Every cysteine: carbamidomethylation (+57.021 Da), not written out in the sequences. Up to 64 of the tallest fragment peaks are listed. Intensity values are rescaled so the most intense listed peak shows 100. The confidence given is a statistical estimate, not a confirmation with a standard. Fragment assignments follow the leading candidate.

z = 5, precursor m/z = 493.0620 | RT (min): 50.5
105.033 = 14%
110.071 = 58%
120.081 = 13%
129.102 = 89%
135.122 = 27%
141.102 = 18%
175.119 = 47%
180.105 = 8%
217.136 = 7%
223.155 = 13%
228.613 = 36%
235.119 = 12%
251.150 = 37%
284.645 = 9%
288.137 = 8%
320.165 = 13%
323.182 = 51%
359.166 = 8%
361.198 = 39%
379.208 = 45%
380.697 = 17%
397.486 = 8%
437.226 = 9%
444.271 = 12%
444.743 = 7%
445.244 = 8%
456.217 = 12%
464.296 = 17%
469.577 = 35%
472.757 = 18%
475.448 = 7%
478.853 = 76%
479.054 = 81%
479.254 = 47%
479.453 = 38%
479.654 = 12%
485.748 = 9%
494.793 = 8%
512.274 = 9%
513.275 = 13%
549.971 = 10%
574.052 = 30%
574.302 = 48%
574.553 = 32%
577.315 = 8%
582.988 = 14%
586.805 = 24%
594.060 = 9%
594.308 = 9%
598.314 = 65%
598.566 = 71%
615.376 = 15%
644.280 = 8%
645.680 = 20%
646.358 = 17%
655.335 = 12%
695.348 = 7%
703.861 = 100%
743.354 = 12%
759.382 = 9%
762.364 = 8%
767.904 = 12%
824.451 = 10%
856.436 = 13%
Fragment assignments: 175.119 [y1] | 323.182 [y4²⁺] | 380.697 [y5²⁺] | 444.743 [y6²⁺] | 513.275 [y7²⁺] | 586.805 [y8²⁺] | 655.335 [y9²⁺] | 437.226 [y9³⁺] | 703.861 [y10²⁺] | 469.577 [y10³⁺] | 767.904 [y11²⁺] | 512.274 [y11³⁺] | 824.451 [y12²⁺] | 549.971 [y12³⁺] | 582.988 [y13³⁺] | 645.680 [y15³⁺] | 478.853 [y19⁵⁺] | 743.354 [y5-NH3] | 695.348 [y10-NH3²⁺] | 141.102 [a2] | 288.137 [int(GMV)] | 359.166 [int(SRN(deam))] | 456.217 [int(PSRN(deam))] | 644.280 [int(PSRN(deam)GM)] | 762.364 [int(PHFHKD)] | 110.071 [imm(H)] | 120.081 [imm(F)] | 445.244 [y6²⁺ iso1] | 479.054 [y19⁵⁺ iso1] | 479.254 [y19⁵⁺ iso2] | 479.453 [y19⁵⁺ iso3]
Top candidate: APSRN(deam)GMVLKPHFHKDWQRR (98%)
Chemical formula: C109H169N37O27S
Precursor mass error: +1.1 ppm
Intensity explained: 51%
Organism: Homo sapiens
Precursor neutral mass: 2460.274 Da

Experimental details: Origin (species): Homo sapiens. Proteins were cut into peptides with trypsin. Fragmented by HCD.